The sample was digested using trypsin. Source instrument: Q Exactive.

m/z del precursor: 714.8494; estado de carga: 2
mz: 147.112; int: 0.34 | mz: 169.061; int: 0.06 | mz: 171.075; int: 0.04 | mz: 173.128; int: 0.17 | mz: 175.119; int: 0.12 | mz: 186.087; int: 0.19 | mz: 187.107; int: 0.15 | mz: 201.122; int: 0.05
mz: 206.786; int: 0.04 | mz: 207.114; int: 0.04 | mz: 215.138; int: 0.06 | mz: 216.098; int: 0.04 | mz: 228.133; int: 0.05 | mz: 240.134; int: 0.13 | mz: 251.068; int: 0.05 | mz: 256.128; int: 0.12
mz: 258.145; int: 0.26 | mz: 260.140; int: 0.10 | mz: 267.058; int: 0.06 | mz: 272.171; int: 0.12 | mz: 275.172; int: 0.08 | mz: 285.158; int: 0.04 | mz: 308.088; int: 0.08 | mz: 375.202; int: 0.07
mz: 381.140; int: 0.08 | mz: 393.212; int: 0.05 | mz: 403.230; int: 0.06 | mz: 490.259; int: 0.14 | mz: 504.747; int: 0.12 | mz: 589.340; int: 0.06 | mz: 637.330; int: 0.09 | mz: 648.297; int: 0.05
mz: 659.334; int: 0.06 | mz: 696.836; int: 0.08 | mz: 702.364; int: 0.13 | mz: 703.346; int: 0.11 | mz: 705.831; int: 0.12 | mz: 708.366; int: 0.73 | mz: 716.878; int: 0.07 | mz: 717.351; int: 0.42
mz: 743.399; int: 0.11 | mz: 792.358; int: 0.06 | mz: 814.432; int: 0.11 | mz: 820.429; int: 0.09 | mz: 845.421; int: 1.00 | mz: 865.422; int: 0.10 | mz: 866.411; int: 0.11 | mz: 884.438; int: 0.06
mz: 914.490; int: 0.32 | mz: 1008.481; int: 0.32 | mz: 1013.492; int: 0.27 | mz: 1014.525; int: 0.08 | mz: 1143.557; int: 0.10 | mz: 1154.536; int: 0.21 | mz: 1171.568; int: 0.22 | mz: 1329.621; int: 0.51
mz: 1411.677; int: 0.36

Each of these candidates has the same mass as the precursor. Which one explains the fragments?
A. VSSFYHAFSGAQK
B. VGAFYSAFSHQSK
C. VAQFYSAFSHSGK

Chosen: A (VSSFYHAFSGAQK).

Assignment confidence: 0.99
Labelled peaks: y1 147.112, y2 275.172, y4 403.230, y5 490.259, y6 637.330, y7 708.366, y8 845.421, y9 1008.481, y9(2+) 504.747, y12 1329.621, b2 187.107, b7 792.358, b11 1154.536, y2-NH3 258.145, b3-H2O 256.128, SGA internal 216.098